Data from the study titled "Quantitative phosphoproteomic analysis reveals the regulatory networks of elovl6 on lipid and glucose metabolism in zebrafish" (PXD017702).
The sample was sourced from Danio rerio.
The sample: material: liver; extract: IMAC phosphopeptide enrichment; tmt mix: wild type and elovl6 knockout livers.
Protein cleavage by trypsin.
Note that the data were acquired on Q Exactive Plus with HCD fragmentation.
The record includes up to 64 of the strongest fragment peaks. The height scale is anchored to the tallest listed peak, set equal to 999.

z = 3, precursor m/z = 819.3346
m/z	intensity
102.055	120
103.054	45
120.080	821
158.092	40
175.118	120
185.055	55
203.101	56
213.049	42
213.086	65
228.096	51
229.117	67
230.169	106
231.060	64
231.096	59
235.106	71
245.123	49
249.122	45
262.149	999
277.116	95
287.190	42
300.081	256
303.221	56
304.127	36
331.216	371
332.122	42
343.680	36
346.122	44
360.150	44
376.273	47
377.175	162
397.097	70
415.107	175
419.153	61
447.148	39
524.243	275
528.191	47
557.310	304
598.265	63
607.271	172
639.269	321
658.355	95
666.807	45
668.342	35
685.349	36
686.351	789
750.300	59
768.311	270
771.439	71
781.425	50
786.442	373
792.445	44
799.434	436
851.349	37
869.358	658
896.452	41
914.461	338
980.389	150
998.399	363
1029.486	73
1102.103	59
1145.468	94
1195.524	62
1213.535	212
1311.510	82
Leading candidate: (tmt)-TPEELDDS(ph)DFETEDFDSR
Certainty: 99%
Calculated monoisotopic mass: 2454.9791 Da
Precursor error: +1.2 ppm
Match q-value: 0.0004
Species: Danio rerio
Measured neutral mass: 2454.982 Da
What each peak is:
102.055	120	imm(E)
103.054	45	n/a
120.080	821	imm(F)
158.092	40	y1-NH3
175.118	120	y1
185.055	55	n/a
203.101	56	internal-ET-CO
213.049	42	n/a
213.086	65	internal-ET-H2O
228.096	51	n/a
229.117	67	internal-LD
230.169	106	whole tag
231.060	64	internal-DD
231.096	59	internal-ET
235.106	71	n/a
245.123	49	y2-NH3
249.122	45	internal-FE-CO
262.149	999	y2
277.116	95	internal-FE
287.190	42	n/a
300.081	256	n/a
303.221	56	a1
304.127	36	n/a
331.216	371	b1
332.122	42	n/a
343.680	36	n/a
346.122	44	internal-TED
360.150	44	y3-NH3
376.273	47	n/a
377.175	162	y3
397.097	70	n/a
415.107	175	n/a
419.153	61	n/a
447.148	39	n/a
524.243	275	y4
528.191	47	n/a
557.310	304	b3
598.265	63	n/a
607.271	172	n/a
639.269	321	y5
658.355	95	a4
666.807	45	n/a
668.342	35	b4-H2O
685.349	36	n/a
686.351	789	b4
750.300	59	y6-H2O
768.311	270	y6
771.439	71	a5
781.425	50	b5-H2O
786.442	373	n/a
792.445	44	n/a
799.434	436	b5
851.349	37	y7-H2O
869.358	658	y7
896.452	41	b6-H2O
914.461	338	b6
980.389	150	y8-H2O
998.399	363	y8
1029.486	73	b7
1102.103	59	n/a
1145.468	94	y9
1195.524	62	n/a
1213.535	212	b9-H3PO4
1311.510	82	b9